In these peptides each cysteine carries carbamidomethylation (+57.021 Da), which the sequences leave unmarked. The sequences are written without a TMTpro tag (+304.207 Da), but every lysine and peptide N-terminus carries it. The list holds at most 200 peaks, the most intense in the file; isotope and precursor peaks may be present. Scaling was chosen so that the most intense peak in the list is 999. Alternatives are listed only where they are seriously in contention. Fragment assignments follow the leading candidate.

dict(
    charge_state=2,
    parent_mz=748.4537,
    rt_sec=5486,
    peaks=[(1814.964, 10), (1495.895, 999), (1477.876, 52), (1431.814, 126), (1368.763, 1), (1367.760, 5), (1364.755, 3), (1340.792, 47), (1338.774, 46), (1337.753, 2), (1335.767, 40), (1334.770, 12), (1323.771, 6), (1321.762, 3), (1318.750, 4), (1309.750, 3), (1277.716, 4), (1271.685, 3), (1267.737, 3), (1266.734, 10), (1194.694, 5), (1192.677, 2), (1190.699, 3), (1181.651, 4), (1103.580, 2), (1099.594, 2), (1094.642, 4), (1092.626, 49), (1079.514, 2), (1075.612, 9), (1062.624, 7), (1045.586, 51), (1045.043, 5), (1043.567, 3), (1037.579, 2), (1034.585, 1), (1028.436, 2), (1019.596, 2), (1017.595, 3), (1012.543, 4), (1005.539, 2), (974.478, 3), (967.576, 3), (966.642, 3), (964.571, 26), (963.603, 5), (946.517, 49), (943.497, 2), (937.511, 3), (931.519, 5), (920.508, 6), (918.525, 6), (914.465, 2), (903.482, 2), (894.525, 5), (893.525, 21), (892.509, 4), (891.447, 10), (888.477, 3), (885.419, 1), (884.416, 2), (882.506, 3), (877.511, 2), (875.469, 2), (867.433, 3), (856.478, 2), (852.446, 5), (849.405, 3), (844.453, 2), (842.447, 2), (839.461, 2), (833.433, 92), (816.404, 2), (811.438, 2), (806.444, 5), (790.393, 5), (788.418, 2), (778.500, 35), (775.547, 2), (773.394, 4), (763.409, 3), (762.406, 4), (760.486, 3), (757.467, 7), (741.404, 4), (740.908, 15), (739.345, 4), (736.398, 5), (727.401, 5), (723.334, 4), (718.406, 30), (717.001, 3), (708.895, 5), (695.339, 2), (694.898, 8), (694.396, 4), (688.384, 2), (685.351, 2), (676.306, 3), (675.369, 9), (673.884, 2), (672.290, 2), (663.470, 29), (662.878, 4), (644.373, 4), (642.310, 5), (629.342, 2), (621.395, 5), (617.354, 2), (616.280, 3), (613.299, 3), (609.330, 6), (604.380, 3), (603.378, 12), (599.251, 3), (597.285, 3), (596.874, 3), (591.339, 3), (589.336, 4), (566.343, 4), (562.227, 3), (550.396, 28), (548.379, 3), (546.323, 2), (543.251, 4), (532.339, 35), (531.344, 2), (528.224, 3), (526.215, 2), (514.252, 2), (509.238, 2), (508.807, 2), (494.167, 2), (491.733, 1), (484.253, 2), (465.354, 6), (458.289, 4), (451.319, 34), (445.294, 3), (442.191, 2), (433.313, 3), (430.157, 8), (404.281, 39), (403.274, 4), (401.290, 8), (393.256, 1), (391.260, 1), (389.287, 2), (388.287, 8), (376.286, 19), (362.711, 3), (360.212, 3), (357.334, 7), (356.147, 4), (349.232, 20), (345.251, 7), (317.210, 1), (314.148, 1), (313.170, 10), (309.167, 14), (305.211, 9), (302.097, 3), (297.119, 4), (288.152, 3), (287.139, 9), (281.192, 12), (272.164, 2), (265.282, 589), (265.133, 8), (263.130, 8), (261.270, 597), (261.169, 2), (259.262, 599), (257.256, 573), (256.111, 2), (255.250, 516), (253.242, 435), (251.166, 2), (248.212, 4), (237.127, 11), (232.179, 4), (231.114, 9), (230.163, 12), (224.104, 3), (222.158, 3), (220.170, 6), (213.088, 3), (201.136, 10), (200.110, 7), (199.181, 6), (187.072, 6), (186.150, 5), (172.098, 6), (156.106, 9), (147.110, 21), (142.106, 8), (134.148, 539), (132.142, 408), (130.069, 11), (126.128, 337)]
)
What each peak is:
tag reporter	126.128
tag reporter	132.142
tag reporter	134.148
a1	376.286
b1	404.281
y1-H2O	433.313
y1	451.319
b2	532.339
y2	550.396
b3	603.378
b3 M+1	604.380
y3	663.470
b4	718.406
y4-H2O	760.486
y4	778.500
b5-NH3	816.404
b5	833.433
y5	893.525
y5 M+1	894.525
a6	918.525
b6	946.517
y6	964.571
a7	1017.595
b7	1045.586
y7-NH3	1075.612
y7	1092.626
parent	1495.895
Possible identities:
1) VQADDLVK	fairly confident
Molecular formula: C54[13C]14H116N12[15N]4O20
Precursor mass error: +1.7 ppm
Matched intensity: 40%
Neutral mass: 1494.893 Da
Order not shown by the fragments: none

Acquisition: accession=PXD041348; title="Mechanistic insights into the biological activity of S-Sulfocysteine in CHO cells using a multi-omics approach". Taxonomy: Cricetulus griseus. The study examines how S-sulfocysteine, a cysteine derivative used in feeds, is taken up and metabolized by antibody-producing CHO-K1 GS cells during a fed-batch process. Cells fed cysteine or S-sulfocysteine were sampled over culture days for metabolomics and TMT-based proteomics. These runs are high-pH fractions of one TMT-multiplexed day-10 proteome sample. Sample details: run type: fraction series; strain: CHO-K1 GS; material: cells; extract: tryptic peptides, high pH reversed-phase fraction; fraction: fraction 2. Peptides were generated by digestion with trypsin. Spectra were acquired on timsTOF Pro.